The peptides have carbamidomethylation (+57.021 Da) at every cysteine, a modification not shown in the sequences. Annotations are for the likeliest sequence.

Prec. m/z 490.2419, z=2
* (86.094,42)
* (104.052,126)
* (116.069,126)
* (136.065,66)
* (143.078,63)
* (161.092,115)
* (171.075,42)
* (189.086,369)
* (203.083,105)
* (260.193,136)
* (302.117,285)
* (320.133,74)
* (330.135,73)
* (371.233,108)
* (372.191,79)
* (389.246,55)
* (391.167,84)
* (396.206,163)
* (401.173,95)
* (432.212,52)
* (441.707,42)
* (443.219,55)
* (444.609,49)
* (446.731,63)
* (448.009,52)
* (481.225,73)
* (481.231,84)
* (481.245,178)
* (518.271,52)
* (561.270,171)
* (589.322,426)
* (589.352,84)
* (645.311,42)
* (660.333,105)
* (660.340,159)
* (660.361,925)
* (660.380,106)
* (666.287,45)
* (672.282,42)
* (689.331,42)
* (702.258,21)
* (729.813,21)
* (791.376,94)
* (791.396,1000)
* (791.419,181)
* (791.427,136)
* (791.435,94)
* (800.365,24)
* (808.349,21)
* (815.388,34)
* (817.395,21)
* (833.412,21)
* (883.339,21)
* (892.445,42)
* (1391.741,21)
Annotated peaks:
260.193	y2
389.246	y3
589.322	y5
660.361	y6
791.396	y7
396.206	y7^2+
892.445	y8
446.731	y8^2+
189.086	b2
320.133	b3
391.167	b4
371.233	y3-H2O
171.075	b2-H2O
302.117	b3-H2O
161.092	a2
481.231	prec-H2O^2+
401.173	internal AAEE
443.219	internal AEEI
86.094	imm L/I
104.052	imm M
Rank 1: STMAAEEIK
ID confidence: 0.99
Mods: none
Formula: C40H70N10O16S
Calculated mass: 978.4692 Da
Intensity explained: 63%
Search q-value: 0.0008
Protein's organism: Escherichia coli
Neutral mass: 978.469 Da
Termini: one end was not made by the enzyme
Residues whose order the peaks leave open: A5-E6, I8-K9

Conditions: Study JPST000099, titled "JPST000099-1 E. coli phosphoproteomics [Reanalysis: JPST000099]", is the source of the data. The sample under study is from Escherichia coli. Sample conditions: extract: phosphopeptide enrichment. Digestion: trypsin. Spectrometer: TripleTOF 5600.